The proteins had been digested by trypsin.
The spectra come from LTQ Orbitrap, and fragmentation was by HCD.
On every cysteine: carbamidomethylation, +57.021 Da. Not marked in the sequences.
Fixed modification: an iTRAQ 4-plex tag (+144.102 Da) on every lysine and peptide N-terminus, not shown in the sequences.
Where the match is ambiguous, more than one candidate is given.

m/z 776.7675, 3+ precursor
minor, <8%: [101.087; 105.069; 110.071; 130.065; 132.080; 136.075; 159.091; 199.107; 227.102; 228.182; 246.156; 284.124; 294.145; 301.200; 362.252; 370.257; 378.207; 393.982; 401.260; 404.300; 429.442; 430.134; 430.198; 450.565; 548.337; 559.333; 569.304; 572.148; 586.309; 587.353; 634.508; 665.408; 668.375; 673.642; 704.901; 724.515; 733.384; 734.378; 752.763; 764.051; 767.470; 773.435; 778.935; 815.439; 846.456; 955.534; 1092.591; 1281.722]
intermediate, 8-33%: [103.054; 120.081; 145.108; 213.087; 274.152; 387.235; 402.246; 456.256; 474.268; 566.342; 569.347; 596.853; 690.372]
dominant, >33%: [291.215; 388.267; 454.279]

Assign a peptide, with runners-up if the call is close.
EISLWFKPEELVDYK
Estimated probability: 99%

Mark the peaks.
{"120.081": "Imm-F", "136.075": "Imm-Y", "145.108": "intact tag", "159.091": "Imm-W", "199.107": "int. PE-28", "227.102": "int. PE", "246.156": "a1", "274.152": "b1", "291.215": "y1", "370.257": "int. KP", "387.235": "b2", "454.279": "y2", "456.256": "b3-18", "474.268": "b3", "569.304": "y3", "569.347": "b4-18", "587.353": "b4", "596.853": "b7^2", "668.375": "y4", "704.901": "y9^2", "773.435": "b5"}